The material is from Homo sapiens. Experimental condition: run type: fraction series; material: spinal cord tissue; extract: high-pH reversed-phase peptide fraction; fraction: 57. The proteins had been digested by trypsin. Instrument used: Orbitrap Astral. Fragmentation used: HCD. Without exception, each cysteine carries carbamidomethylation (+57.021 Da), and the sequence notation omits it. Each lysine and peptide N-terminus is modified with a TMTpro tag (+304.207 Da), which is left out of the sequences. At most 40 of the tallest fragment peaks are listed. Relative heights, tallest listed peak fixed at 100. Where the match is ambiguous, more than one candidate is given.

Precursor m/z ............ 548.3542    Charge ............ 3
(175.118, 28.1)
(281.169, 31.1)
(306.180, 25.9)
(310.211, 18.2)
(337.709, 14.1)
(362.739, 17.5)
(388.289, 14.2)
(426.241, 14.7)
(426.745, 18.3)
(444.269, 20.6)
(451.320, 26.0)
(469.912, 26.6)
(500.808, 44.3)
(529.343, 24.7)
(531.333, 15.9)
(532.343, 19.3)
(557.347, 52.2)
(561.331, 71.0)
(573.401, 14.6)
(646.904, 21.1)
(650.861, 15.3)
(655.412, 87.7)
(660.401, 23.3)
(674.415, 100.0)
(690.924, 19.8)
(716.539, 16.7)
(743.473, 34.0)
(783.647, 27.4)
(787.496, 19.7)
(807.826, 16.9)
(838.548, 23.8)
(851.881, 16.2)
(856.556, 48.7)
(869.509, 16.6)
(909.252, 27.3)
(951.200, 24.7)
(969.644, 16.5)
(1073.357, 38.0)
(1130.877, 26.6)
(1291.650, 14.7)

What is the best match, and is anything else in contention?
- QQLLLTLLLQR (99%)

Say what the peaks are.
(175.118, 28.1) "y1"
(281.169, 31.1) "?"
(306.180, 25.9) "?"
(310.211, 18.2) "?"
(337.709, 14.1) "?"
(362.739, 17.5) "?"
(388.289, 14.2) "?"
(426.241, 14.7) "?"
(426.745, 18.3) "?"
(444.269, 20.6) "?"
(451.320, 26.0) "?"
(469.912, 26.6) "?"
(500.808, 44.3) "?"
(529.343, 24.7) "y4"
(531.333, 15.9) "?"
(532.343, 19.3) "?"
(557.347, 52.2) "?"
(561.331, 71.0) "b2"
(573.401, 14.6) "?"
(646.904, 21.1) "?"
(650.861, 15.3) "?"
(655.412, 87.7) "?"
(660.401, 23.3) "?"
(674.415, 100.0) "b3"
(690.924, 19.8) "?"
(716.539, 16.7) "?"
(743.473, 34.0) "y6"
(783.647, 27.4) "?"
(787.496, 19.7) "b4"
(807.826, 16.9) "?"
(838.548, 23.8) "y7-H2O"
(851.881, 16.2) "?"
(856.556, 48.7) "y7"
(869.509, 16.6) "?"
(909.252, 27.3) "?"
(951.200, 24.7) "?"
(969.644, 16.5) "y8"
(1073.357, 38.0) "?"
(1130.877, 26.6) "?"
(1291.650, 14.7) "?"